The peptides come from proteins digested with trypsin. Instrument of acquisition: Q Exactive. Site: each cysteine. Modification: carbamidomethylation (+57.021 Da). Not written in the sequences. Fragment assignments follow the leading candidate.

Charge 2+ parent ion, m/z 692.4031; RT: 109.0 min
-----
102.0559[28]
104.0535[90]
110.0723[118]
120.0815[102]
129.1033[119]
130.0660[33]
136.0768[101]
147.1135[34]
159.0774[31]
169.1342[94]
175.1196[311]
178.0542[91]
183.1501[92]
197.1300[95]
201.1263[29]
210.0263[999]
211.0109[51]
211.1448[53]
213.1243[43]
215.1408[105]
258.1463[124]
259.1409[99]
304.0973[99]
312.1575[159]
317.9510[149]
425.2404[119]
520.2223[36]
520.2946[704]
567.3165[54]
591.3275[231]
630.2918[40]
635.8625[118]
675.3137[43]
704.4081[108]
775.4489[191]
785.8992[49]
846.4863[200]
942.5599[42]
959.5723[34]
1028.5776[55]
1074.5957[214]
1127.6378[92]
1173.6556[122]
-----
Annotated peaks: {"136.0768": "Imm-Y", "175.1196": "y1", "183.1501": "a2", "211.1448": "b2", "312.1575": "internal PVD", "425.2404": "b4", "567.3165": "internal PVDLAA", "591.3275": "y5", "635.8625": "y12++", "704.4081": "y6", "775.4489": "y7", "846.4863": "y8", "959.5723": "y9", "1074.5957": "y10"}
Potential peptides:
- IPVDLAALPVYGR (0.99)
Modifications: none | Error: -0.4 ppm | Bonds covered: 9 of 12 | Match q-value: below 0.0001 | Precursor neutral mass: 1382.792 Da